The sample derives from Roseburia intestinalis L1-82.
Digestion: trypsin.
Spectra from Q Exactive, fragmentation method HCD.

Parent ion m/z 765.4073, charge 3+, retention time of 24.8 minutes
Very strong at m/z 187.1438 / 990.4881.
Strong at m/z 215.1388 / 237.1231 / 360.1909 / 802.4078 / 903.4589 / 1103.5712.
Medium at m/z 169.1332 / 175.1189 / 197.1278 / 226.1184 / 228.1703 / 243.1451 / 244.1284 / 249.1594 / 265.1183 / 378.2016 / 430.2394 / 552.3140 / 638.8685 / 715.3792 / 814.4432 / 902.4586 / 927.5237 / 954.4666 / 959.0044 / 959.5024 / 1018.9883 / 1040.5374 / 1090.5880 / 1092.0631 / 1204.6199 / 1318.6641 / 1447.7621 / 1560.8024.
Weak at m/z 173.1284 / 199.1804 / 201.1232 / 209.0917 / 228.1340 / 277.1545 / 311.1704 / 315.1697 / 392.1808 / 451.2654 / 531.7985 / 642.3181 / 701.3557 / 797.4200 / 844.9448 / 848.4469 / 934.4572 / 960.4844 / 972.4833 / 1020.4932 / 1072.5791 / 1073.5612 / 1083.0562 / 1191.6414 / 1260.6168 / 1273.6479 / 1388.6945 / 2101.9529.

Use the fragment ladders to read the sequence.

The precursor at m/z 765.4073, charge 3+, has a neutral mass of 2293.200 Da.

y ladder from the C-terminus, baseline water + proton = 19.018:
y1 175.1189: +156.1011 = R
y3 451.2654: +276.1465 = a mass that would fit L/I + Y
y4 552.3140: +101.0486 = T
y5 715.3792: +163.0652 = Y
y6 802.4078: +87.0286 = S
y7 903.4589: +101.0511 = T
y8 990.4881: +87.0292 = S
y9 1103.5712: +113.0831 = L/I
y10 1204.6199: +101.0487 = T
y11 1318.6641: +114.0442 = N
y13 1560.8024: +242.1383 = a mass that would fit E + L/I, or K + N
Beyond the last y ion, up to the whole peptide (MH+): 733.40 = an unresolved gap

b series, read from the N-terminus, beginning at a proton (1.007):
b2 215.1388: +214.1315 = a mass that would fit L/I + T
b3 378.2016: +163.0628 = Y
b ion 848.4469: +470.2453 = an unresolved gap
b ion 1090.5880: +242.1411 = a mass that would fit E + L/I, or K + N
b ion 1191.6414: +101.0534 = T

The complement of y 1560.8024 lies 356.21 from b 378.2016: an unresolved gap
The complement of y 1560.8024 lies 114.03 from b 848.4469: N
The complement of y 1318.6641 lies 128.10 from b 848.4469: K

These steps get as far as [214.1315]Y[356.21]NKNTLSTSYT[276.1465]R, leaving the gaps open. Mass does not tell L from I, so L stands for either.

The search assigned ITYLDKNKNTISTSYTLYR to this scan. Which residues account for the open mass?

214.1315 = IT (calculated 214.132)
356.21 = LDK (calculated 356.206)
276.1465 = LY (calculated 276.147)
The whole peptide comes to 2293.195 Da, against 2293.200 measured.

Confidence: secure, 99%
Ion assignments:
y8: 990.4881
a2: 187.1438
b2: 215.1388
y7: 903.4589
int. TY-CO: 237.1231
y6: 802.4078
b3-H2O: 360.1909
y9: 1103.5712
y1: 175.1189
y10: 1204.6199
int. YL-CO: 249.1594
int. TY: 265.1183
y5: 715.3792
y11: 1318.6641
y4: 552.3140
y16²⁺ M+1: 959.5024
b2-H2O: 197.1278
b3: 378.2016
y17²⁺: 1040.5374
b9: 1090.5880
y16²⁺: 959.0044
y15²⁺: 902.4586
y13: 1560.8024
int. KN: 243.1451
int. DK: 244.1284
y3: 451.2654
int. IS: 201.1232
int. IS-CO: 173.1284
b10: 1191.6414
b7: 848.4469
int. YL: 277.1545
y8-H2O: 972.4833
b9-NH3: 1073.5612
y14²⁺: 844.9448
b9-H2O: 1072.5791
int. YLD: 392.1808